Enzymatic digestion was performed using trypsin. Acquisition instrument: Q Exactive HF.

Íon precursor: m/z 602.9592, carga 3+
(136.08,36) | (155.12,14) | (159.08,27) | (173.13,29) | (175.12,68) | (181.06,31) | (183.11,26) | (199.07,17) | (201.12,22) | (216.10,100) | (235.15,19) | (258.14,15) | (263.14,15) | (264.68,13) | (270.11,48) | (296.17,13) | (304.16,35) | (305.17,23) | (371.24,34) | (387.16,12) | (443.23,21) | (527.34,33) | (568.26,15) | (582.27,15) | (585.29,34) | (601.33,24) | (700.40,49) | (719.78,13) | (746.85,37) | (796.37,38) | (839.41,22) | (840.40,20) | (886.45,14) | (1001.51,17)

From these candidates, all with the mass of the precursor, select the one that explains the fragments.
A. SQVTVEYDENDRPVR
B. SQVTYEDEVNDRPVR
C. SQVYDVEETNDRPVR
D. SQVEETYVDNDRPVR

A, namely SQVTVEYDENDRPVR.

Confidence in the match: high
Assignments: imm(Y) at 136.08, int(VT-CO) at 173.13, y1 at 175.12, int(VT-H2O) at 183.11, b2-NH3 at 199.07, int(VT) at 201.12, b2 at 216.10, y3 at 371.24, y7++ at 443.23, y4 at 527.34, y9++ at 582.27, y12++ at 746.85, y13++ at 796.37